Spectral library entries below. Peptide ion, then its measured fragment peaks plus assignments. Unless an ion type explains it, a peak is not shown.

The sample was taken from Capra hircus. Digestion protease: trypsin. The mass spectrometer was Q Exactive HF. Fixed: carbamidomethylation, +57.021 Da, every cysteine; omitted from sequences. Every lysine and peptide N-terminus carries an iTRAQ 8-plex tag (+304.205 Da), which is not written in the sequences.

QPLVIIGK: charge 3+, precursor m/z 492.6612
* 101.071 -> 0.022 imm Q,
* 183.149 -> 0.141 int. PL-CO,
* 211.144 -> 0.059 int. PL,
* 305.208 -> 0.073 whole tag,
* 405.275 -> 0.054 a1,
* 433.267 -> 1.000 b1,
* 451.311 -> 0.068 y1,
* 508.335 -> 0.336 y2,
* 530.318 -> 0.033 b2,
* 615.405 -> 0.046 a3,
* 621.420 -> 0.126 y3,
* 643.405 -> 0.239 b3,
* 714.478 -> 0.042 a4,
* 734.506 -> 0.046 y4,
* 742.473 -> 0.145 b4,
* 833.577 -> 0.022 y5,
* 855.554 -> 0.033 b5
Probability: 99%

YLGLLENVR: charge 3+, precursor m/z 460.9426
* 136.076 -> 0.386 imm Y,
* 175.119 -> 0.306 y1,
* 243.133 -> 0.186 int. LE,
* 305.210 -> 0.131 whole tag,
* 440.280 -> 0.296 a1,
* 468.273 -> 1.000 b1,
* 517.274 -> 0.435 y4,
* 630.354 -> 0.469 y5,
* 638.380 -> 0.453 b3,
* 800.464 -> 0.230 y7
Probability: 99%

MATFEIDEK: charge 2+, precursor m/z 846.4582
* 102.055 -> 0.073 imm E,
* 408.255 -> 0.209 a1,
* 436.251 -> 1.000 b1,
* 451.316 -> 0.382 y1,
* 479.293 -> 0.132 a2,
* 507.289 -> 0.493 b2,
* 580.359 -> 0.337 y2,
* 590.325 -> 0.196 b3-H2O,
* 608.334 -> 0.267 b3,
* 695.392 -> 0.114 y3,
* 755.404 -> 0.182 b4,
* 808.470 -> 0.112 y4,
* 856.453 -> 0.108 a5,
* 884.447 -> 0.604 b5,
* 997.534 -> 0.122 b6,
* 1112.567 -> 0.144 b7,
* 1256.675 -> 0.096 y8
Probability: 99%